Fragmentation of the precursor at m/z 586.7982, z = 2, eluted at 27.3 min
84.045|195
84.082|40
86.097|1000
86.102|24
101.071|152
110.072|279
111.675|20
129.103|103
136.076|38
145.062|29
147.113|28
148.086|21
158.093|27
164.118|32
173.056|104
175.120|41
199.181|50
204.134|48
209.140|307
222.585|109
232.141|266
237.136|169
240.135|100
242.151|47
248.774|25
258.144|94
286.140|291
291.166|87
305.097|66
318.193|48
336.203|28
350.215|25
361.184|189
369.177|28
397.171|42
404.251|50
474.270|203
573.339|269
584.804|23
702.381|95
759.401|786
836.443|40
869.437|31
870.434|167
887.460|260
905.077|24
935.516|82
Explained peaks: 175.120 (y1); 232.141 (y2); 361.184 (y3); 474.270 (y4); 573.339 (y5); 702.381 (y6); 759.401 (y7); 887.460 (y8); 173.056 (b2); 286.140 (b3); 158.093 (y1-NH3); 870.434 (y8-NH3); 397.171 (b4-NH3); 145.062 (a2); 258.144 (a3); 242.151 (int. LQ); 84.045 (imm E-H2O); 86.097 (imm L/I); 101.071 (imm Q)
Leading candidate: DGLQGEVIEGR - firm
Modifications: none
Molecular formula: C48H81N15O19
Error: -1.3 ppm
Matched intensity: 69%
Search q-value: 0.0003
Organism: Sordaria macrospora

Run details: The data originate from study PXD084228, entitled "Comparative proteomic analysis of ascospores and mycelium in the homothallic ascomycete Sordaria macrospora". The sample was prepared from Sordaria macrospora. Mycelium (liquid SWG, 4 days) or ascospores (solid SWG, 9-12 days) ground in liquid nitrogen, lysed; 12% SDS-PAGE lanes cut into 6 slices, in-gel digestion, C18 STAGE tips; nanoLC C18 on Q Exactive HF, data-dependent top-10 HCD. Sample details: genotype: wild type; medium: SWG medium. enzyme=trypsin. Spectra from Q Exactive HF, fragmentation method HCD.